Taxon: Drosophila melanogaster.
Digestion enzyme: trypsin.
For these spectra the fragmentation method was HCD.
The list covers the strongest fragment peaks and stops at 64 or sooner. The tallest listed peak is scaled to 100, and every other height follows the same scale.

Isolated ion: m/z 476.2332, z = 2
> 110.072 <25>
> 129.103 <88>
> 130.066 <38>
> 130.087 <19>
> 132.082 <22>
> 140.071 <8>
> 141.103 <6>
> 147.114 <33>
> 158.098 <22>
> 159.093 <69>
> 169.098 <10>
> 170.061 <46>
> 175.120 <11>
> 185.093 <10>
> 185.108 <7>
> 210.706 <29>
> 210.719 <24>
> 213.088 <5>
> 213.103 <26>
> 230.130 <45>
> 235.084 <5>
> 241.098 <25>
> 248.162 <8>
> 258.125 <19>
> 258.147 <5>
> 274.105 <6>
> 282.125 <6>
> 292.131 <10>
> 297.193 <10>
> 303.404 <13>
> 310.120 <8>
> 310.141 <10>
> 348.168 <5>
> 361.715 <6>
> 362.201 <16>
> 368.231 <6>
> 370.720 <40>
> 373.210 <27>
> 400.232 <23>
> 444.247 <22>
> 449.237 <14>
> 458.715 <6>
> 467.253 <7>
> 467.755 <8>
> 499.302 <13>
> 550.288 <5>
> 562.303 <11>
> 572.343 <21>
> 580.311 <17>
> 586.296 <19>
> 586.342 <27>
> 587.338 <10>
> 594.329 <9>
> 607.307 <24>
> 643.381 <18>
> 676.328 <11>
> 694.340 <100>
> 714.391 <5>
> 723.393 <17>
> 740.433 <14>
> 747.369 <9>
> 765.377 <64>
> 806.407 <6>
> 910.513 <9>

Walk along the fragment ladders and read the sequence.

The 2+ precursor ion, m/z 476.2332, has neutral mass 950.452 Da.

y ladder (C-terminus first), start = water + proton (19.018):
y1 147.114: +128.096 = K
y2 248.162: +101.048 = T
y3 362.201: +114.039 = N
y4 449.237: +87.036 = S
y5 550.288: +101.051 = T
y6 607.307: +57.019 = G
y7 694.340: +87.033 = S
y8 765.377: +71.037 = A
The whole peptide (MH+) lies 186.08 above the last y ion, matching W

Peptide match WASGTSNTK; calc. mass 950.446 Da.

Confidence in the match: 0.99
Peaks accounted for:
129.103: y1-18
130.087: y1-17
147.114: y1
159.093: imm W
230.130: a2
248.162: y2
258.125: b2
362.201: y3
449.237: y4
550.288: y5
607.307: y6
676.328: y7-18
694.340: y7
747.369: y8-18
765.377: y8